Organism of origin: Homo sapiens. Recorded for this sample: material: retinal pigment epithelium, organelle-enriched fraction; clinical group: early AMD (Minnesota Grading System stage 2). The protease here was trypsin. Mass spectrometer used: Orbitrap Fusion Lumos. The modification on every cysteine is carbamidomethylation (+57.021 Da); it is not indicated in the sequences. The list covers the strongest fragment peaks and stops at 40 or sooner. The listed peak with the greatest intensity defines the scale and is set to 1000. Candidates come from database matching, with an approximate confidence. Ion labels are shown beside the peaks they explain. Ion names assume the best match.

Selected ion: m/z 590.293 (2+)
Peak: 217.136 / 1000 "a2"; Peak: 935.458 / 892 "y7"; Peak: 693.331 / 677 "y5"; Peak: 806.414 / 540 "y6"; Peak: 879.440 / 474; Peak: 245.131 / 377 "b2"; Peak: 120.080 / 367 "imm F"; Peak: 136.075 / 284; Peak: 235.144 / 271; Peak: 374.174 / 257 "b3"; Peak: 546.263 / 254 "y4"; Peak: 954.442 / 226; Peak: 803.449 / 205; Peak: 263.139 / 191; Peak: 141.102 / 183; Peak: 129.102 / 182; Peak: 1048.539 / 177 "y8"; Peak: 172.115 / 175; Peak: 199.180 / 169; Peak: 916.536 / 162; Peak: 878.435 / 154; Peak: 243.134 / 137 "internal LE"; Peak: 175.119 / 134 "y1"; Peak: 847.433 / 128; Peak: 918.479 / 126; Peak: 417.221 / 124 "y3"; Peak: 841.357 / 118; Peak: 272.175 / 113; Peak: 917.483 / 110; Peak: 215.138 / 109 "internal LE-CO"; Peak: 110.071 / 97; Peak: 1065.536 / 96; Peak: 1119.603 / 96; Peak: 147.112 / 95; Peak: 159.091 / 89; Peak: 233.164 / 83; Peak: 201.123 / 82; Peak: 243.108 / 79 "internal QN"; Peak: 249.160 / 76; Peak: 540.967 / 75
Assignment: MLELFEQNR
ID confidence: 99%
Alternatives: -
Modifications: none; Elemental formula: C51H82N14O16S; Calculated mass: 1178.5754 Da; Matched intensity: 56%; Backbone bonds with an ion: 7 of 8; Species: Homo sapiens; Observed mass: 1178.571 Da